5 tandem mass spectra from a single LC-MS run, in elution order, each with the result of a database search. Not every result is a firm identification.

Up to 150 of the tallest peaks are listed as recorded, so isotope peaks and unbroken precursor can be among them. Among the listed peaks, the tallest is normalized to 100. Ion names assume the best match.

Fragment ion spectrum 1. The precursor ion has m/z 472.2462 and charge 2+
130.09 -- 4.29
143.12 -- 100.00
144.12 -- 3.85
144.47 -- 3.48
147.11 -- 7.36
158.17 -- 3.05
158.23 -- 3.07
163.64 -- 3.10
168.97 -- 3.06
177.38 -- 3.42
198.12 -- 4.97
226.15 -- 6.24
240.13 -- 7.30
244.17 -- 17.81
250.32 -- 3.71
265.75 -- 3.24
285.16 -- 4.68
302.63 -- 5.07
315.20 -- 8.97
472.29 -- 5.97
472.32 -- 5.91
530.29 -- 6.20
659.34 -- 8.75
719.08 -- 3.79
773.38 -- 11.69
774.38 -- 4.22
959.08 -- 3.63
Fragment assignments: 147.11 y1 +K, 244.17 y2 +P, 315.20 y3 +A, 530.29 y5 +SQ, 773.38 y7 +EN, 130.09 y1-NH3, 226.15 y2-H2O, 143.12 a2, 144.12 a2 13C, 774.38 y7 13C
Top candidate: GIENSQAPK (prob. 0.90); GINESQAPK (prob. 0.05)
Formula: C39H66N12O15

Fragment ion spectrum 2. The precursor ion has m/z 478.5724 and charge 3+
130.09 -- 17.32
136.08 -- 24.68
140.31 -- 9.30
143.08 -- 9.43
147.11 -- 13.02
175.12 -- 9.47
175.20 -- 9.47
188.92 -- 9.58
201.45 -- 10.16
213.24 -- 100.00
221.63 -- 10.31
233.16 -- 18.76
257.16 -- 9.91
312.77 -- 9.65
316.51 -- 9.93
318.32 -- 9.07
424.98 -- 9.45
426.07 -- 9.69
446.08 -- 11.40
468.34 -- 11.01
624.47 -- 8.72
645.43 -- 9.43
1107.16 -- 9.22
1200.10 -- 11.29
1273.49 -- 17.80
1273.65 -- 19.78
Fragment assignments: -
Top candidate: no confident match

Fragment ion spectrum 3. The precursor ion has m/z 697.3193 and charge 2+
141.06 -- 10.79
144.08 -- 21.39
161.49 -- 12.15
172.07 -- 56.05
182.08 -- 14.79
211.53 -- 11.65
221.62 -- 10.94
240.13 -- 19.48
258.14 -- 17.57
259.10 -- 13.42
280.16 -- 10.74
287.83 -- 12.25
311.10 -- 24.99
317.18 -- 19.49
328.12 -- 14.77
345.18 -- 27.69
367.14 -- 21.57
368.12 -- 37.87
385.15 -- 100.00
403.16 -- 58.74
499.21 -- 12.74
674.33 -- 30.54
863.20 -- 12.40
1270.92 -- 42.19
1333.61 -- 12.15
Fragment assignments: -
Top candidate: unidentified

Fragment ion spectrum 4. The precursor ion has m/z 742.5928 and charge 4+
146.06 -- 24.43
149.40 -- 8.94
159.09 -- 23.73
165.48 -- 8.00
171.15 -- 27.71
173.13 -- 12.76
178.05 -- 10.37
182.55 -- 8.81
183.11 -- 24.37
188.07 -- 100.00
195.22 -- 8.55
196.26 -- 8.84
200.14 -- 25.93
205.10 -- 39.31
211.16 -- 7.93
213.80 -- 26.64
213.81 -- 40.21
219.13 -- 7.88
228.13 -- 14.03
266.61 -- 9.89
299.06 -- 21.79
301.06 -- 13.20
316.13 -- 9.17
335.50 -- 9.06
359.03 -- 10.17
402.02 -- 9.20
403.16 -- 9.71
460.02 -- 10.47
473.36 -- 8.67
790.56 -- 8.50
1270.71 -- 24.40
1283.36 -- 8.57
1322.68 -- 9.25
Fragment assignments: -
Top candidate: unidentified

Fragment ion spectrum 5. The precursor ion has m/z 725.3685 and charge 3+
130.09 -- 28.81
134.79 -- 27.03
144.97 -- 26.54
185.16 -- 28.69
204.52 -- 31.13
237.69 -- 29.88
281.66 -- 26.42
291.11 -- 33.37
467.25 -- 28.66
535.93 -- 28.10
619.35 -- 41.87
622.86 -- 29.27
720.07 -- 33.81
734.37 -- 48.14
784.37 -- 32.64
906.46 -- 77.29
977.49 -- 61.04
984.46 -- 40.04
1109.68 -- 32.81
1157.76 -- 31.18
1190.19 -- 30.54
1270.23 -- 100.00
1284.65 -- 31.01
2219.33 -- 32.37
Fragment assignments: 619.35 y5, 734.37 y6 +D, 906.46 y8 +TA, 977.49 y9 +A, 784.37 b7, 130.09 y1-NH3
Top candidate: VPTDEIEAQTLATADLDLMK (prob. 0.90)
Formula: C93H156N22O35S

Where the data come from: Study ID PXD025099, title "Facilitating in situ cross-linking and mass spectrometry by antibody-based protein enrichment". Sample from Homo sapiens. Enzyme used for proteolysis: trypsin. Acquisition details: instrument Q Exactive HF, fragmentation HCD.